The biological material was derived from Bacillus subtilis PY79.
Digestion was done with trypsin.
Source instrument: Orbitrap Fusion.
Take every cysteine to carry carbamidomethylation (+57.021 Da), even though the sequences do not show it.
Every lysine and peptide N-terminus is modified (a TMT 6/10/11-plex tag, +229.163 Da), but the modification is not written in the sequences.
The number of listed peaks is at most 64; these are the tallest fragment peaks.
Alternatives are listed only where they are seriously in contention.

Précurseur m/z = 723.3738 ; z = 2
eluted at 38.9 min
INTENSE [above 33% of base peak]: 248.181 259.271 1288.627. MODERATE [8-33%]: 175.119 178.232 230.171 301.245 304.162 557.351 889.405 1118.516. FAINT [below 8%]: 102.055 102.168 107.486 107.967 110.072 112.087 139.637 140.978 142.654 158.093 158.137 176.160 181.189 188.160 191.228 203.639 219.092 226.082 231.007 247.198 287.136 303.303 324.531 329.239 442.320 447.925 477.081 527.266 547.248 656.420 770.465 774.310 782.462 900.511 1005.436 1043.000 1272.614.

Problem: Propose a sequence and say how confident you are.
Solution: VLDVNENEER
Chance of being right: 0.99

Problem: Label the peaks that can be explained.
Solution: 102.055 imm(E) | 112.087 imm(R-NH3) | 158.093 y1-NH3 | 175.119 y1 | 230.171 cleaved tag | 287.136 y2-NH3 | 301.245 a1 | 304.162 y2 | 329.239 b1 | 442.320 b2 | 547.248 y4 | 557.351 b3 | 656.420 b4 | 770.465 b5 | 889.405 y7

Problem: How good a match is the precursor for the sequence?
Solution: With a calculated m/z of 723.3753, the error comes to -2.1 ppm.

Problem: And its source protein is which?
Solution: Small ribosomal subunit protein bS1 homolog (ypfD, P38494), residues 327 to 336.

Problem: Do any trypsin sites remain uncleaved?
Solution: There are none.